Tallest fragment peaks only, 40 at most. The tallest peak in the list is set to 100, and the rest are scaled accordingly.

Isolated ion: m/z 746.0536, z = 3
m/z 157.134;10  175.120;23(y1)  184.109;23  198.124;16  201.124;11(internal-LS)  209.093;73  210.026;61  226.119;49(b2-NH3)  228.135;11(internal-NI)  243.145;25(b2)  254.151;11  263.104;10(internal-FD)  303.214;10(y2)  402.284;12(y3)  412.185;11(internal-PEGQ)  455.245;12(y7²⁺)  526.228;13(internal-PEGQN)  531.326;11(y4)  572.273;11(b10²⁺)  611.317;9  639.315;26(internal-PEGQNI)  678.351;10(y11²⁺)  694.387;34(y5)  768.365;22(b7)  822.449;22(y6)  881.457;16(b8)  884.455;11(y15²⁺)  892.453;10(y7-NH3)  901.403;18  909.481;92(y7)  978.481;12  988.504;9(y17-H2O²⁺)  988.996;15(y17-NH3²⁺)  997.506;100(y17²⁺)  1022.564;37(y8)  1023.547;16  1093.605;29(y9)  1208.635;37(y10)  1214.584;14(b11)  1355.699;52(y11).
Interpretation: NKPEGQNIFDALSQYEVKR
ID confidence: almost certain
Modified residues: none
Monoisotopic mass: 2235.1284 Da
Precursor error: +4.7 ppm
Explained intensity: 75%
Backbone bonds with an ion: 14 of 18
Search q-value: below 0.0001
Observed mass: 2235.139 Da

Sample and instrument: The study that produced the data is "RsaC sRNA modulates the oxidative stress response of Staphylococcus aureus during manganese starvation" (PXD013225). The sample analysed here came from Staphylococcus aureus. Sample conditions: material: cytoplasmic proteins; method: label-free nanoLC-MS/MS. Digestion protease: trypsin.